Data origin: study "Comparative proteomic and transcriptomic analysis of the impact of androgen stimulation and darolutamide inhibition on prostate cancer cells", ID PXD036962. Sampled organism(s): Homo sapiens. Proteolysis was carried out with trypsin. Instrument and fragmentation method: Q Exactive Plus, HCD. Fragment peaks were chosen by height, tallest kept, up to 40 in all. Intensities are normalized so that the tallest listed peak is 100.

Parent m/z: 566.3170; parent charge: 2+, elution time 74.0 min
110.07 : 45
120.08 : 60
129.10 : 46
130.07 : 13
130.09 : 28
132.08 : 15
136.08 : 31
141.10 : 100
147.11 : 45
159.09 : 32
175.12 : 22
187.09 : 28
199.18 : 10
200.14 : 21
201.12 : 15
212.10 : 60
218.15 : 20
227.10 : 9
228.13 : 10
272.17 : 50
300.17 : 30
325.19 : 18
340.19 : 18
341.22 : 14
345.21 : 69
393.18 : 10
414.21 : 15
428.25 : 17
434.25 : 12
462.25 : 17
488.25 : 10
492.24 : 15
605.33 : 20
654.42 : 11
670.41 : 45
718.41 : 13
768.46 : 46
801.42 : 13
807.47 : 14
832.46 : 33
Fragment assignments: 129.10 = y1-H2O, 130.09 = y1-NH3, 147.11 = y1, 159.09 = W immonium, 272.17 = a2, 300.17 = b2, 341.22 = internal NLL, 345.21 = y3, 414.21 = b3, 428.25 = y4-CH4SO, 488.25 = internal NLLM[+15.9949], 605.33 = y5, 654.42 = y6-CH4SO, 718.41 = y6, 768.46 = y7-CH4SO, 832.46 = y7
Leading candidate: LWNLLM[+15.9949]PTK
ID confidence: 99%
Could also be: -
Molecular formula: C53H86N12O13S; Mass error: +3.2 ppm; Explained intensity: 44%; Backbone bonds with an ion: 5 of 8; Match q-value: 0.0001